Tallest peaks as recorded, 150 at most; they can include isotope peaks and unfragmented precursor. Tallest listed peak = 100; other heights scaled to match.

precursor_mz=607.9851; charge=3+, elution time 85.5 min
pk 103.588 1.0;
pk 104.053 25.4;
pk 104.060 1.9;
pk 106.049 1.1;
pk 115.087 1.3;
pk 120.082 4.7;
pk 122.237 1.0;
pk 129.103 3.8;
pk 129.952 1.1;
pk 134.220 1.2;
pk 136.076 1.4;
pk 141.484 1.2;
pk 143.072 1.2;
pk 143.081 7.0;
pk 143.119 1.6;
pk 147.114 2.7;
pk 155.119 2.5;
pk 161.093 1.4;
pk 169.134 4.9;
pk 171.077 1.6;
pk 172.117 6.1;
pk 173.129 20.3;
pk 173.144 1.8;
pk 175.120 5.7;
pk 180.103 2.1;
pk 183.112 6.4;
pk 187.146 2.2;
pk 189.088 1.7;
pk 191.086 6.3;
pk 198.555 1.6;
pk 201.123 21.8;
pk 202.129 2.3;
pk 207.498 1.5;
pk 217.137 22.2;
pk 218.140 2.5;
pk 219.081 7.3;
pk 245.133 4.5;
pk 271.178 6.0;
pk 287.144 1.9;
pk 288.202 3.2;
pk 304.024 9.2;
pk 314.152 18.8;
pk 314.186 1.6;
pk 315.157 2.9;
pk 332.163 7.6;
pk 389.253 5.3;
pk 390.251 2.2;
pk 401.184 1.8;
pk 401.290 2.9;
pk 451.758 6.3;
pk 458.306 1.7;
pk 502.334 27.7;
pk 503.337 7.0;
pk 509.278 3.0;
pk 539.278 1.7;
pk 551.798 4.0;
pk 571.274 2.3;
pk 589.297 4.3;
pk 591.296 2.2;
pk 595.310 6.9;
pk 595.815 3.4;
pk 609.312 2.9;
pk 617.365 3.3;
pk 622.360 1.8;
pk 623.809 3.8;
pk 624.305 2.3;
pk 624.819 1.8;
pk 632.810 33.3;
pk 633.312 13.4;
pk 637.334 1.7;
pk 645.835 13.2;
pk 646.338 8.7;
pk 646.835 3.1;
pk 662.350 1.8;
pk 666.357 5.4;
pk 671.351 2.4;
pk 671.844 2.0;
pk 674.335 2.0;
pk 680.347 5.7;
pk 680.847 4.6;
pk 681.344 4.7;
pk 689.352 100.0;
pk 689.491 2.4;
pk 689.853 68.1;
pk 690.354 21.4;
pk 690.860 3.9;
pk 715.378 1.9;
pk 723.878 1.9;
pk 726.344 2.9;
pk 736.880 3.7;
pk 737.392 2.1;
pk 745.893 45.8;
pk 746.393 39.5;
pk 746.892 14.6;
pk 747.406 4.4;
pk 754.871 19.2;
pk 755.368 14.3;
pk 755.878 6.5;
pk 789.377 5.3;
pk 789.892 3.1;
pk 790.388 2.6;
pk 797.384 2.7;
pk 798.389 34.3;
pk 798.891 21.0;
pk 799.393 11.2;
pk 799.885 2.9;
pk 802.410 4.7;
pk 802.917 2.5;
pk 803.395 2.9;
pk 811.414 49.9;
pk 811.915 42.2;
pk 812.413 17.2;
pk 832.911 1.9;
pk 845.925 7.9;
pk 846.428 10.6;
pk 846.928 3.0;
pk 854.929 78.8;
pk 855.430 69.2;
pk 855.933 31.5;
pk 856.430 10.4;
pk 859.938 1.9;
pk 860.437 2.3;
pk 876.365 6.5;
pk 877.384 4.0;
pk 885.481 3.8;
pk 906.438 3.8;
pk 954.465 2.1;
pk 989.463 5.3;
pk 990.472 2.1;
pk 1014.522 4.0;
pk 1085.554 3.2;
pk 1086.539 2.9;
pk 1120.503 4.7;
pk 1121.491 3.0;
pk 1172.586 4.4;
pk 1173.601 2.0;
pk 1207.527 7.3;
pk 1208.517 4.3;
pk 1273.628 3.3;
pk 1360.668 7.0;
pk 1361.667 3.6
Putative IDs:
  ISMISTSAEREDTIRL (prob. 99%)
PTMs: none | Calculated monoisotopic mass: 1820.9302 Da | Precursor error: +1.8 ppm | Matched intensity: 71% | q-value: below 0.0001 | Organism: Helicobacter cinaedi | Residues the ladder does not order: A8-E9, R10-E11
Explained peaks: 104.053 [immonium M]; 161.093 [ST-CO internal]; 171.077 [ST-H2O internal]; 173.129 [a2]; 183.112 [b2-H2O]; 189.088 [ST internal]; 191.086 [SM-CO internal]; 201.123 [b2]; 202.129 [b2 iso1]; 217.137 [MI-CO internal]; 218.140 [MI-CO internal iso1]; 219.081 [SM internal]; 245.133 [MI internal]; 271.178 [y2-NH3]; 288.202 [y2]; 314.152 [b3-H2O]; 315.157 [b3-H2O iso1]; 332.163 [b3]; 401.290 [y3]; 451.758 [y7 2+]; 502.334 [y4]; 503.337 [y4 iso1]; 551.798 [y9 2+]; 595.310 [y10 2+]; 595.815 [y10 2+ iso1]; 617.365 [y5]; 645.835 [y11 2+]; 646.338 [y11 2+ iso1]; 646.835 [y11 2+ iso2]; 680.347 [y12-H2O 2+]; 680.847 [y12-H2O 2+ iso1]; 681.344 [y12-H2O 2+ iso2]; 689.352 [y12 2+]; 689.853 [y12 2+ iso1]; 690.354 [y12 2+ iso2]; 690.860 [y12 2+ iso3]; 736.880 [y13-H2O 2+]; 745.893 [y13 2+]; 746.393 [y13 2+ iso1]; 746.892 [y13 2+ iso2]; 802.410 [y14-H2O 2+]; 802.917 [y14-H2O 2+ iso1]; 811.414 [y14 2+]; 811.915 [y14 2+ iso1]; 812.413 [y14 2+ iso2]; 845.925 [b15 2+]; 846.428 [b15 2+ iso1]; 846.928 [b15 2+ iso2]; 854.929 [y15 2+]; 855.430 [y15 2+ iso1]; 855.933 [y15 2+ iso2]; 856.430 [y15 2+ iso3]; 885.481 [y7-NH3]; 1014.522 [y8-NH3]; 1085.554 [y9-NH3]; 1172.586 [y10-NH3]; 1273.628 [y11-NH3]; 1360.668 [y12-NH3]; 1361.667 [y12-NH3 iso1]

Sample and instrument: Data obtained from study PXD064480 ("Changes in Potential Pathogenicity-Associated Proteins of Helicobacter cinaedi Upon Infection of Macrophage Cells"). Biological source: Helicobacter cinaedi CCUG 18818 = ATCC BAA-847. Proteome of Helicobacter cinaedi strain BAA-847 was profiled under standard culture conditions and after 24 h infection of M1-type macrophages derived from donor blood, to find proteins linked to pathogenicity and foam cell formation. Sample conditions: strain: ATCC BAA-847. Peptides were generated by digestion with trypsin. The instrument in this experiment was Q Exactive HF.